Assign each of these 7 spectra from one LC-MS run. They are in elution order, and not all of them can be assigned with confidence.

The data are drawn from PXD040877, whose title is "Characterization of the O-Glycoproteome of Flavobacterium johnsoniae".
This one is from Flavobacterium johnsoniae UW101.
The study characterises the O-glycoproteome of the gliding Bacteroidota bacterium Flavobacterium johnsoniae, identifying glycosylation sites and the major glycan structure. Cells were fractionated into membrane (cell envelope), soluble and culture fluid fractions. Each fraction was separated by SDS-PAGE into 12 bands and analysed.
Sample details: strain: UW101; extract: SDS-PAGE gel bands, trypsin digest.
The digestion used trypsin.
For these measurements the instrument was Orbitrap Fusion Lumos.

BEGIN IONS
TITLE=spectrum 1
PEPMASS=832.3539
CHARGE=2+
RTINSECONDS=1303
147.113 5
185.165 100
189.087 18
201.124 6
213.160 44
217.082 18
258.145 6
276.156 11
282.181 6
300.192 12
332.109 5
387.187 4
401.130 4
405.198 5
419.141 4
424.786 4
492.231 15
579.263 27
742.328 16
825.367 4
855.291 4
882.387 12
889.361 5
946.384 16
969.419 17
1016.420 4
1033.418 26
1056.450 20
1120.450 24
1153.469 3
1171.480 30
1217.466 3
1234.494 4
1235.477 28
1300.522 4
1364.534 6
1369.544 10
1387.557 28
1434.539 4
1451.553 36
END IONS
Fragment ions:
- y1, 147.113
- y2, 276.156
- y3, 405.198
- y4, 492.231
- y5, 579.263
- y6, 742.328
- y7, 889.361
- y8, 946.384
- y9, 1033.418
- y10, 1120.450
- y11, 1235.477
- y13, 1451.553
- b2, 213.160
- b3, 300.192
- y2-H2O, 258.145
- y3-H2O, 387.187
- y7-CH4SO, 825.367
- y8-CH4SO, 882.387
- y9-CH4SO, 969.419
- y10-CH4SO, 1056.450
- y11-CH4SO, 1171.480
- y11-H2O, 1217.466
- y12-CH4SO, 1300.522
- y13-CH4SO, 1387.557
- b3-H2O, 282.181
- a2, 185.165
- internal SE-CO, 189.087
- internal IS, 201.124
- internal SE, 217.082
- internal SEN[+0.9840], 332.109
- internal SEN[+0.9840]S, 419.141
Leading candidate: VISEN[+0.9840]SSGM[+15.9949]YSSEEK (confidence 98%)
Molecular formula: C67H106N16O31S
Precursor mass error: +0.1 ppm
Bonds covered: 13 of 14
From protein: VWFA domain-containing protein (Fjoh_2058, A5FI82)
Protein's organism: Flavobacterium johnsoniae
Residues the ladder does not order: V1-I2

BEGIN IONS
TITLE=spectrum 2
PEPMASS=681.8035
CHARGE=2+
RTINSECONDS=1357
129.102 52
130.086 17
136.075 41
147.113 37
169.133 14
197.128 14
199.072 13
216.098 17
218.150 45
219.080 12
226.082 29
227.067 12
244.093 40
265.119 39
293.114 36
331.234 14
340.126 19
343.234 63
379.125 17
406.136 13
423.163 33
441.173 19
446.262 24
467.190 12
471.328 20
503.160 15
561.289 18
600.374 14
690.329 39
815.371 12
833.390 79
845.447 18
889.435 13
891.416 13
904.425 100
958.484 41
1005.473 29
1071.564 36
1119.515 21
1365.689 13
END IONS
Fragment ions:
- y1, 147.113
- y2, 218.150
- y3, 331.234
- y4, 446.262
- y5, 561.289
- y6, 690.329
- y7, 833.390
- y8, 904.425
- y9, 1005.473
- y10, 1119.515
- b2, 244.093
- y1-H2O, 129.102
- y1-NH3, 130.086
- y7-H2O, 815.371
- b2-H2O, 226.082
- b2-NH3, 227.067
- b3-H2O, 340.126
- b4-H2O, 441.173
- a2, 216.098
- internal E[+14.0157]EDD, 503.160
Leading candidate: ENNTAE[+14.0157]EDDIAK (confidence 90%)
Molecular formula: C54H87N15O26
Precursor mass error: -1.6 ppm
Bonds covered: 10 of 11
From protein: Uncharacterized protein (Fjoh_0601, A5FMD1)
Protein's organism: Flavobacterium johnsoniae
Residues the ladder does not order: E1-N2

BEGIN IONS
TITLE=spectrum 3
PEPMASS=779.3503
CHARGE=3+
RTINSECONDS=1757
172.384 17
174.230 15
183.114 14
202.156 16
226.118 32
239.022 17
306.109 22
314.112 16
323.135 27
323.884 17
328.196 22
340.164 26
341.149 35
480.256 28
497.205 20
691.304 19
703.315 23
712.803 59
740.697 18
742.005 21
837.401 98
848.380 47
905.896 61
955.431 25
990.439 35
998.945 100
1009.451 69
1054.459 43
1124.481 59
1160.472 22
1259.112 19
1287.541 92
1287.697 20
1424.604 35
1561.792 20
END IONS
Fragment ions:
- y4, 480.256
- y7, 837.401
- y9, 1009.451
- y10, 1124.481
- y11, 1287.541
- y12, 1424.604
- y12^2+, 712.803
- y15^2+, 848.380
- y16^2+, 905.896
- y17^2+, 955.431
- y18^2+, 998.945
- b3, 340.164
- y18-NH3^2+, 990.439
- y19-NH3^2+, 1054.459
- b3-NH3, 323.135
- internal PQ, 226.118
Leading candidate: NPQSVDGTIHYDGN[+0.9840]GYHFTGR (confidence 98%)
Molecular formula: C101H142N30O35
Precursor mass error: +1.6 ppm
Bonds covered: 10 of 20
From protein: Candidate beta-1,3-glucanase Glycoside hydrolase family 16 (Fjoh_4177, A5FC91)
Protein's organism: Flavobacterium johnsoniae
Residues the ladder does not order: N1-Q3, G7-I9, G13-N14, G15-H17, F18-R21

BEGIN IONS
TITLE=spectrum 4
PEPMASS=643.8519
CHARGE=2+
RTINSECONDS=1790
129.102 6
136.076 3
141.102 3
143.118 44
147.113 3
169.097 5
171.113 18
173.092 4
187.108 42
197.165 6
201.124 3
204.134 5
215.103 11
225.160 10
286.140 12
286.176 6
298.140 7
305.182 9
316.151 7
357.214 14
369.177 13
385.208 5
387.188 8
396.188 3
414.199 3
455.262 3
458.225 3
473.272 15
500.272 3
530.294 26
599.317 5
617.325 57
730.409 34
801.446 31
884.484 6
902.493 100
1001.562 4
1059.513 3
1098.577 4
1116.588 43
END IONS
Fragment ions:
- y1, 147.113
- y2, 204.134
- y3, 305.182
- y5, 473.272
- y6, 530.294
- y7, 617.325
- y8, 730.409
- y9, 801.446
- y10, 902.493
- y11, 1001.562
- y12, 1116.588
- b2, 171.113
- b3, 286.140
- b4, 385.208
- y1-H2O, 129.102
- y2-NH3, 187.108
- y5-H2O, 455.262
- y7-H2O, 599.317
- y10-H2O, 884.484
- y12-H2O, 1098.577
- a2, 143.118
- a4, 357.214
- internal PA-CO, 141.102
- internal PA, 169.097
- internal TA, 173.092
- internal VT, 201.124
- internal VN[+0.9840], 215.103
- internal TAI, 286.176
- internal N[+0.9840]VT-H2O, 298.140
- internal N[+0.9840]VT, 316.151
- internal N[+0.9840]VTA, 387.188
Leading candidate: AVN[+0.9840]VTAISGPATGK (confidence 99%)
Molecular formula: C55H95N15O20
Precursor mass error: +1.1 ppm
Bonds covered: 11 of 13
From protein: Hypothetical lipoprotein (Fjoh_3417, A5FEE3)
Protein's organism: Flavobacterium johnsoniae
Residues the ladder does not order: A1-V2, P10-A11

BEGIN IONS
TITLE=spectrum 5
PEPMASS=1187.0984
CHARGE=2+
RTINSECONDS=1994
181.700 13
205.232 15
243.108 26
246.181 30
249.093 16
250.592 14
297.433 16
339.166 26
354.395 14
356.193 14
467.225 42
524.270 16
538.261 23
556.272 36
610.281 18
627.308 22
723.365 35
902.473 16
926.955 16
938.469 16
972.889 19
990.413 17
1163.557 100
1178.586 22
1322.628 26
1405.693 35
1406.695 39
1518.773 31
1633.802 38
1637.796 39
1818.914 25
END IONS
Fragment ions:
- y2, 246.181
- y4, 524.270
- y6, 723.365
- y10, 1163.557
- y13, 1405.693
- y14, 1518.773
- y15, 1633.802
- b5, 556.272
- b6, 627.308
- b3-H2O, 339.166
- b4-H2O, 467.225
- b5-H2O, 538.261
- b6-NH3, 610.281
- precursor-NH3^2+, 1178.586
- internal NQ, 243.108
- internal LNQ, 356.193
- y13 M+1, 1406.695
Leading candidate: ELNQAAIDLGGKPE[+14.0157]EAAQYDVK (confidence 20%) or ELNQAAIDLGGKPEE[+14.0157]AAQYDVK (confidence 20%)

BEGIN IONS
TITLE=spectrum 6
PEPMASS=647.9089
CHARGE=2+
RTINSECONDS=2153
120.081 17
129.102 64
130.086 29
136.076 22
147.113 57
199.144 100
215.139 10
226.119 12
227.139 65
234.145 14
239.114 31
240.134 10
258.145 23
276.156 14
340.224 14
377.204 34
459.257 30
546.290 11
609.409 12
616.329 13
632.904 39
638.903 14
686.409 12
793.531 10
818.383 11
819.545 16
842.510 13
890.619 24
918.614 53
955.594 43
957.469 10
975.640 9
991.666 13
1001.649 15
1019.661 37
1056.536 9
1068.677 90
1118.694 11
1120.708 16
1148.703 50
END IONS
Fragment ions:
- y1, 147.113
- y2, 276.156
- y3, 377.204
- y6, 686.409
- y7, 842.510
- y8, 955.594
- y9, 1068.677
- b2, 227.139
- b3, 340.224
- b5, 609.409
- b7, 819.545
- b8, 918.614
- b9, 1019.661
- b10, 1148.703
- y1-H2O, 129.102
- y1-NH3, 130.086
- y2-H2O, 258.145
- b9-H2O, 1001.649
- a2, 199.144
- a8, 890.619
- a9, 991.666
- a10, 1120.708
- precursor-H2O^2+, 638.903
Leading candidate: [+26.0157]-SIIIRPIVTEK (confidence 80%)

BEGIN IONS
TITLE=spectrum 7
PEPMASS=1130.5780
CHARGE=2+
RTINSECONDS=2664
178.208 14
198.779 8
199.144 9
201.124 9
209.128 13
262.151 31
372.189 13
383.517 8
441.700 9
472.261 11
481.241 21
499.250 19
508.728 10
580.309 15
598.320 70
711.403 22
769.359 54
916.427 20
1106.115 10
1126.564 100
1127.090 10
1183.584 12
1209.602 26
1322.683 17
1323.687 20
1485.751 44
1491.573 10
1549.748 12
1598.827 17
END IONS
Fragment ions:
- y2, 262.151
- y7, 769.359
- y8, 916.427
- y10, 1126.564
- y13, 1549.748
- b5, 499.250
- b6, 598.320
- b7, 711.403
- y11-CH4SO, 1209.602
- y12-CH4SO, 1322.683
- y13-CH4SO, 1485.751
- y14-CH4SO, 1598.827
- b2-H2O, 209.128
- b5-H2O, 481.241
- b6-H2O, 580.309
- a2, 199.144
- internal GTNV, 372.189
- y12-CH4SO M+1, 1323.687
Leading candidate: [+42.0106]-ALGTNVIYLM[+15.9949]PIFPHGTDSR (confidence 40%)